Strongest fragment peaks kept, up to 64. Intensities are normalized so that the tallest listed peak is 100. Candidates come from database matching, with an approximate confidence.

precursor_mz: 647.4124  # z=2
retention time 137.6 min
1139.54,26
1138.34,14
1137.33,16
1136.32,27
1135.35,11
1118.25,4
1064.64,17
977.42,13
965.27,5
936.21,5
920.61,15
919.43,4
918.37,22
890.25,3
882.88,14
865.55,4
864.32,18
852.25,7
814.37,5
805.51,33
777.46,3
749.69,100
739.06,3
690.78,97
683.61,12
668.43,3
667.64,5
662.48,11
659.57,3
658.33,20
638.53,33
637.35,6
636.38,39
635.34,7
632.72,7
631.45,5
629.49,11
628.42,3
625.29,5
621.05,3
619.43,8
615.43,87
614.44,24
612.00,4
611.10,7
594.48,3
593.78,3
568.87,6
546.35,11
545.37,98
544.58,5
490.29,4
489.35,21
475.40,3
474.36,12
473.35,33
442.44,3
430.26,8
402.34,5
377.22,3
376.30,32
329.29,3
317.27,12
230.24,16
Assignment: (tmt)-SLDIFIK(tmt)
How sure: 0.99
PTMs: a TMT 6/10/11-plex tag on the N-terminus and a TMT 6/10/11-plex tag on K7 | Share of listed intensity explained: 47% | Cleavages seen: 6 of 6 | Organism: Homo sapiens | Observed mass: 1292.810 Da | Residues the ladder does not order: none
Matched peaks: 376.30 (y1), 489.35 (y2), 636.38 (y3), 749.69 (y4), 864.32 (y5), 977.42 (y6), 317.27 (b1), 430.26 (b2), 545.37 (b3), 658.33 (b4), 805.51 (b5), 918.37 (b6), 619.43 (y3-NH3), 402.34 (a2), 777.46 (a5), 638.53 (p-H2O++), 377.22 (y1 isotope), 490.29 (y2 isotope), 546.35 (b3 isotope), 637.35 (y3 isotope), 919.43 (b6 isotope)

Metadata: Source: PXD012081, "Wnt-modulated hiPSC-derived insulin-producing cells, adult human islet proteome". Biological source: Homo sapiens. The sample: run type: fraction series; material: hiPSC-derived pancreatic endocrine cells and adult pancreatic islets (mixed in TMT pool); extract: basic pH reversed-phase peptide fraction. Digestion: trypsin. Instrument = Orbitrap Fusion; fragmentation = CID. Fragments were measured at unit resolution, so match them within 0.5 m/z.